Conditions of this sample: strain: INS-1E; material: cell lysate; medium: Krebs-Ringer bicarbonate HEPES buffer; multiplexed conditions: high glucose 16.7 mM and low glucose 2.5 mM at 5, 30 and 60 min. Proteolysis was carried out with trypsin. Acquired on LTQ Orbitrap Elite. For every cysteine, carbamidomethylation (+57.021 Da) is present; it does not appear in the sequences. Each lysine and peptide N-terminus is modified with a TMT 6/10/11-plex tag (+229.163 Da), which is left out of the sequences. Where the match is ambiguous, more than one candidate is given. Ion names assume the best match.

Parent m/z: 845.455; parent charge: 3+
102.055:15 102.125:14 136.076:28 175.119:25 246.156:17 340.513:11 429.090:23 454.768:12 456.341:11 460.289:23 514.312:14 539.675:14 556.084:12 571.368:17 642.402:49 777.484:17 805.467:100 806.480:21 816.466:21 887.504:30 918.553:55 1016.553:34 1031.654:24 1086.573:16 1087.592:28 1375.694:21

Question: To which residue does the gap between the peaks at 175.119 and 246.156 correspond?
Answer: Spacing 71.037 -> alanine (A), residue mass 71.037.

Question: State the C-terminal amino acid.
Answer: Arginine, symbol R.

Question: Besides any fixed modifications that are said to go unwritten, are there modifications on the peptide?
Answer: None.

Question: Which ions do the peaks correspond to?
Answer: 175.119 -> y(1)+ +R; 246.156 -> y(2)+ +A; 460.289 -> y(4)+ +TI; 816.466 -> y(7)+ +QEV; 887.504 -> y(8)+ +A; 1016.553 -> y(9)+ +E; 1087.592 -> y(10)+ +A; 456.341 -> b(2)+ +LI; 571.368 -> b(3)+ +D; 642.402 -> b(4)+ +A; 805.467 -> b(5)+ +Y; 918.553 -> b(6)+ +I; 1031.654 -> b(7)+ +I; 102.055 -> imm(E); 136.076 -> imm(Y)

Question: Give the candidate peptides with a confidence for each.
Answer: LIDAYIIQCQAEAQEVTIAR
Probability: 0.99

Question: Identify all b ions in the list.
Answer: b2, b3, b4, b5, b6 and b7.

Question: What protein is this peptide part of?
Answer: BRO1 domain-containing protein BROX (Brox, Q4V8K5), residues 179 to 198.

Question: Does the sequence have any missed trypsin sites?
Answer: Missed sites: 0.